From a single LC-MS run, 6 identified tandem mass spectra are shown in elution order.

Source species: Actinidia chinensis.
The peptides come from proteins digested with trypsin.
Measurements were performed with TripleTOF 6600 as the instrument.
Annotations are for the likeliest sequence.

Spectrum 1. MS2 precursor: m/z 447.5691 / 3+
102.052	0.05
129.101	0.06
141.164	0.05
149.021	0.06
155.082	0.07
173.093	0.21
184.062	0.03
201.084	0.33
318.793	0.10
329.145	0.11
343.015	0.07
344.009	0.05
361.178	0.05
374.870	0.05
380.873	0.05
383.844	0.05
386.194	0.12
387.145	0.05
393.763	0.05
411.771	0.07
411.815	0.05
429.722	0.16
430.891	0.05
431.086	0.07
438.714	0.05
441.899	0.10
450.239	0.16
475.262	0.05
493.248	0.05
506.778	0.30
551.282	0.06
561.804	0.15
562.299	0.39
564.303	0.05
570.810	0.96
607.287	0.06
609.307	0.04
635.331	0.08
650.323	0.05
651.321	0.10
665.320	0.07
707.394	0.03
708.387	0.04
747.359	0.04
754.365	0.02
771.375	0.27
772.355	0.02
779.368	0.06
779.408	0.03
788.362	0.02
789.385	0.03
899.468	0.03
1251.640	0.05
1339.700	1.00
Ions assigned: 361.18 y3, 771.38 y7, 386.19 y7^2+, 899.47 y8, 450.24 y8^2+, 506.78 y9^2+, 570.81 y10^2+, 380.87 y10^3+, 635.33 y11^2+, 201.08 b2, 329.15 b3, 561.80 y10-H2O^2+, 562.30 y10-NH3^2+, 1251.64 y11-H2O, 173.09 a2, 441.90 precursor-NH3^3+, 155.08 internal-PG
Best hit: AEQIKPGQQGER
Confidence: 99%
Calculated mass: 1339.6844 Da
Precursor mass error: +0.8 ppm
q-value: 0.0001

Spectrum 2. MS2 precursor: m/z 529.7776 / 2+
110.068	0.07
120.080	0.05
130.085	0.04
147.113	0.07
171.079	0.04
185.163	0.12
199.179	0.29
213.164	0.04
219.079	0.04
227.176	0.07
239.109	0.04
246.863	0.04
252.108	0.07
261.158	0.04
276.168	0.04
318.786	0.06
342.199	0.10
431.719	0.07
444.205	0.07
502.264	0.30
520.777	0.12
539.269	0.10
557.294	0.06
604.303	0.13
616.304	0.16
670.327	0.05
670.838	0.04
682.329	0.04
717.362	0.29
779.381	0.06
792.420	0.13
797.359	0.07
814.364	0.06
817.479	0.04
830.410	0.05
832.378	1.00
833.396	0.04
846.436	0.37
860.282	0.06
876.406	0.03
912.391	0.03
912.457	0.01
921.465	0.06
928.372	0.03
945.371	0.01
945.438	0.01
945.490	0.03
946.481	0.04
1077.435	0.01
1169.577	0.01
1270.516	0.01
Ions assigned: 276.17 y2, 502.26 y4, 616.30 y5, 717.36 y6, 832.38 y7, 227.18 b2, 342.20 b3, 557.29 b5, 814.36 y7-H2O, 199.18 a2, 520.78 precursor-H2O^2+
Best hit: LLDTNPETR
Confidence: 99%
Calculated mass: 1057.5404 Da
Precursor mass error: +0.2 ppm
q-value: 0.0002

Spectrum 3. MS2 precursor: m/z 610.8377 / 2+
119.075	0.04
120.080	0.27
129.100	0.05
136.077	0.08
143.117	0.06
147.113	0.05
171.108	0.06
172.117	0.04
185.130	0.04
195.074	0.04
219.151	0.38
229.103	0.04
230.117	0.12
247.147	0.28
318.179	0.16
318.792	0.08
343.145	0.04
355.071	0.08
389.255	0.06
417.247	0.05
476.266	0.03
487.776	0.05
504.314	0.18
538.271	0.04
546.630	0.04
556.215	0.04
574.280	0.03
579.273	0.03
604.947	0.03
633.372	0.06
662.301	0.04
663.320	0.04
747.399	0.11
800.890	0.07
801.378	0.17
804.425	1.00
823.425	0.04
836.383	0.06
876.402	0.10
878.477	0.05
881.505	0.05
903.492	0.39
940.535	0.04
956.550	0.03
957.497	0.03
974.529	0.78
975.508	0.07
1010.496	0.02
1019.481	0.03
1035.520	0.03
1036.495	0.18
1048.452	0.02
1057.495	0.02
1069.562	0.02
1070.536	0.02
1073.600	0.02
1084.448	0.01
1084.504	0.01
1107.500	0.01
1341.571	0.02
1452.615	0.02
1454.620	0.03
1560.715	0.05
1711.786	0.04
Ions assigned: 147.11 y1, 504.31 y4, 633.37 y5, 747.40 y6, 804.43 y7, 903.49 y8, 974.53 y9, 487.78 y9^2+, 1073.60 y10, 247.15 b2, 318.18 b3, 417.25 b4, 129.10 y1-H2O, 389.26 y3-H2O, 957.50 y9-NH3, 219.15 a2, 120.08 imm F
Best hit: FVAVGNEPFLK
Confidence: 99%
Calculated mass: 1219.6601 Da
Precursor mass error: +0.6 ppm
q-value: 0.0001

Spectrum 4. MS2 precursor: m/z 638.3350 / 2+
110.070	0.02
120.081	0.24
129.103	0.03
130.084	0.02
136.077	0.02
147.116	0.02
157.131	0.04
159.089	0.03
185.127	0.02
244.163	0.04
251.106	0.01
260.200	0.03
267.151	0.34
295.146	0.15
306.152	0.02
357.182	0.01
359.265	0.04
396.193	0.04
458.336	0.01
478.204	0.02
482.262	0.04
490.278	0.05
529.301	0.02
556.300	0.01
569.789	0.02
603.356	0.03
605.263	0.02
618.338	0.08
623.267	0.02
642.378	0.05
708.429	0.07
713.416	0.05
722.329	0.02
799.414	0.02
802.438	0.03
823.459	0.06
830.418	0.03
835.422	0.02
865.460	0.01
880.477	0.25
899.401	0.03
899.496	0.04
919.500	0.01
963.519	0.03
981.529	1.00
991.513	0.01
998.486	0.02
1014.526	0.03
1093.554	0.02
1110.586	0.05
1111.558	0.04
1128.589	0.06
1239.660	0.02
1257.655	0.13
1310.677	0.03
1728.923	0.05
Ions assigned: 147.12 y1, 260.20 y2, 359.27 y3, 458.34 y4, 708.43 y6, 823.46 y7, 880.48 y8, 981.53 y9, 1128.59 y10, 295.15 b2, 396.19 b3, 129.10 y1-H2O, 130.08 y1-NH3, 963.52 y9-H2O, 482.26 y9-H2O^2+, 1110.59 y10-H2O, 899.40 b8-H2O, 1111.56 b10-H2O, 267.15 a2, 120.08 imm F, 136.08 imm Y
Best hit: FFTGDSYVVLK
Confidence: 99%
Calculated mass: 1274.6547 Da
Precursor mass error: +0.6 ppm
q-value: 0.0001

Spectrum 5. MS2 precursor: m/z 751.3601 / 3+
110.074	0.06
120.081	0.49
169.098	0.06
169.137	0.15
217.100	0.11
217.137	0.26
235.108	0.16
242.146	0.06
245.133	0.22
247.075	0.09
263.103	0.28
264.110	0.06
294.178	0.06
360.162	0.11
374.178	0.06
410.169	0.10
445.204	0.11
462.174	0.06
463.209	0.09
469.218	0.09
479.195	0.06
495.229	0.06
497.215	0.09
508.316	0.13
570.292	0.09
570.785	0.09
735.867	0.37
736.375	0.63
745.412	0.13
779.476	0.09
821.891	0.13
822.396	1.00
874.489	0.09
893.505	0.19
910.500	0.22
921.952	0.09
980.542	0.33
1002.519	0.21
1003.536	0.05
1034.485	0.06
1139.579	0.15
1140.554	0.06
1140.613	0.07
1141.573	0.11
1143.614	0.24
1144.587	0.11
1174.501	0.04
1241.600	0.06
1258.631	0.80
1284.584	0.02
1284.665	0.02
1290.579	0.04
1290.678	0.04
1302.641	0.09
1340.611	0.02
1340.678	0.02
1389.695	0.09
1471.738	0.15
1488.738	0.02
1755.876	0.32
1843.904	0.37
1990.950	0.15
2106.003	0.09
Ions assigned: 745.41 y6, 1002.52 y8, 1139.58 y9, 570.29 y9^2+, 1302.64 y10, 735.87 y12^2+, 821.89 y14^2+, 1755.88 y15, 921.95 y16^2+, 263.10 b2, 410.17 b3, 479.20 b4-H2O, 235.11 a2, 469.22 internal-PAYH, 120.08 imm F, 736.38 y12^2+ M+1
Best hit: FDFSLGDPAYHQETLENLR
Confidence: 99%
Calculated mass: 2251.0546 Da
Precursor mass error: +1.7 ppm
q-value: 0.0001

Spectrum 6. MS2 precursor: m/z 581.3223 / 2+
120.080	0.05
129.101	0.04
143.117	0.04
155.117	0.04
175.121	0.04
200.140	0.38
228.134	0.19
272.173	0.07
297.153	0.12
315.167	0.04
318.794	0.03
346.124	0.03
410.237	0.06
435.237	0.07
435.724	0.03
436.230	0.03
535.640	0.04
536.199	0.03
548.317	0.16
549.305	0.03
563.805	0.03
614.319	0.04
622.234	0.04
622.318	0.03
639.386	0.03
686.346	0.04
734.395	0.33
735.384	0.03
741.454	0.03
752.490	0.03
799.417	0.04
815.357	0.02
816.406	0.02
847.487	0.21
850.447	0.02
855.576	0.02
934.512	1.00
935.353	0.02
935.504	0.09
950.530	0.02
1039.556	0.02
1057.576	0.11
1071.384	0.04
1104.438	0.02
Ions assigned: 175.12 y1, 272.17 y2, 435.24 y3, 548.32 y4, 734.40 y5, 847.49 y6, 934.51 y7, 228.13 b2, 315.17 b3, 614.32 b5, 297.15 b3-H2O, 410.24 b4-H2O, 200.14 a2
Best hit: NISLWIYPR
Confidence: 99%
Calculated mass: 1160.6342 Da
Precursor mass error: -3.6 ppm
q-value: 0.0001